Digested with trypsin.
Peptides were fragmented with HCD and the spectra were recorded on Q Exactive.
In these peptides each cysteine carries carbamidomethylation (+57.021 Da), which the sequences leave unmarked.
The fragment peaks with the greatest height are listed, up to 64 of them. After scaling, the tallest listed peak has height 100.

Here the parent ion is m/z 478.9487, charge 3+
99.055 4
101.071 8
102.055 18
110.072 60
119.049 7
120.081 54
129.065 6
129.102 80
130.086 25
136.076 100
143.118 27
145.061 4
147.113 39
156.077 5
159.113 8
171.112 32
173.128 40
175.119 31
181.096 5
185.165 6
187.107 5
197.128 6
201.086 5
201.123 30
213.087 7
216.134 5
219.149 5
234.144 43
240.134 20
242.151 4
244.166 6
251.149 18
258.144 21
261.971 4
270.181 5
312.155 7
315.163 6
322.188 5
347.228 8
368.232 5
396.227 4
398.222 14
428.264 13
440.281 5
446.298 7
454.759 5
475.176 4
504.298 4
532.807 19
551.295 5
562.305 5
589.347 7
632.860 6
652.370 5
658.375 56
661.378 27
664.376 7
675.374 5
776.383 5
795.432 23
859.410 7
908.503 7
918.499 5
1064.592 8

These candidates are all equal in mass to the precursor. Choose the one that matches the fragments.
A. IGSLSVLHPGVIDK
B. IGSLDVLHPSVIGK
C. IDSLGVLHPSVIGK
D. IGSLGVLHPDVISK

Answer: D
Matched b and y ions: 8 for A, 9 for B, 3 for C and 17 for D.

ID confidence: 99%
Marked peaks: {"imm. H": 110.072, "y1-H2O": 129.102, "y1-NH3": 130.086, "a2": 143.118, "GS internal": 145.061, "y1": 147.113, "b2": 171.112, "SL-CO internal": 173.128, "SL internal": 201.123, "PD internal": 213.087, "y2-H2O": 216.134, "y2": 234.144, "b3-H2O": 240.134, "LH internal": 251.149, "b3": 258.144, "LGV internal": 270.181, "PDV internal": 312.155, "y3": 347.228, "y7++": 398.222, "y4": 446.298, "y8++": 454.759, "y9++": 504.298, "y10++": 532.807, "y11++": 589.347, "y12++": 632.860, "y13-H2O++": 652.370, "y6": 658.375, "y13++": 661.378, "y7": 795.432, "y8": 908.503, "y10": 1064.592}